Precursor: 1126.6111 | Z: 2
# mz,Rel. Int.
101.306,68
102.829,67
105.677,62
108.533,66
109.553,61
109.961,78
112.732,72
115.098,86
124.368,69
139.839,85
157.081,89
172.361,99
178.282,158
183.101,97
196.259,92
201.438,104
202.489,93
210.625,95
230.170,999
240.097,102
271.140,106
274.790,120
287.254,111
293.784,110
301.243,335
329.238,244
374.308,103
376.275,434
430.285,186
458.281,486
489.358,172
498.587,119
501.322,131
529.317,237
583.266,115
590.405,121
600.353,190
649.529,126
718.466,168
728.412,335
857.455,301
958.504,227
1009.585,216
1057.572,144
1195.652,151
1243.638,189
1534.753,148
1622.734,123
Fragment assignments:
- 376.275: y1 +K[TMT6plex]
- 489.358: y2 +I
- 590.405: y3 +T
- 718.466: y4 +Q
- 1009.585: y6 +YQ
- 1195.652: y8 +AD
- 329.238: b1 +[TMT6plex]-V
- 458.281: b2 +E
- 529.317: b3 +A
- 600.353: b4 +A
- 728.412: b5 +Q
- 857.455: b6 +E
- 958.504: b7 +T
- 1057.572: b8 +V
- 1243.638: b10 +AD
- 1534.753: b12 +YQ
- 301.243: a1
- 430.285: a2
- 501.322: a3
- 271.140: int AAQ
- 230.170: whole tag
Proposed sequence: [TMT6plex]-VEAAQETVADYQQTIK[TMT6plex]
Match confidence: high
Alternative assignments: none close
Elemental formula: C93[13C]8H164N22[15N]2O33; Error: -1.1 ppm; Explained intensity: 68%; Bond coverage: 13 of 15; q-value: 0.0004; Taxon: Mus musculus; Measured neutral mass: 2251.208 Da

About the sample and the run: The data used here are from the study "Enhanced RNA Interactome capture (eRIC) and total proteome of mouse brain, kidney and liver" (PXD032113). The sample was prepared from Mus musculus. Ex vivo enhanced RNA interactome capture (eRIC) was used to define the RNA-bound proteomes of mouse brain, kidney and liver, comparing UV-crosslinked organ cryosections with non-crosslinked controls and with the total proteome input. Sample details: strain: C57BL/6J; genotype: wild type. Proteins were subjected to digestion with trypsin. Instrument used: Orbitrap Fusion Lumos.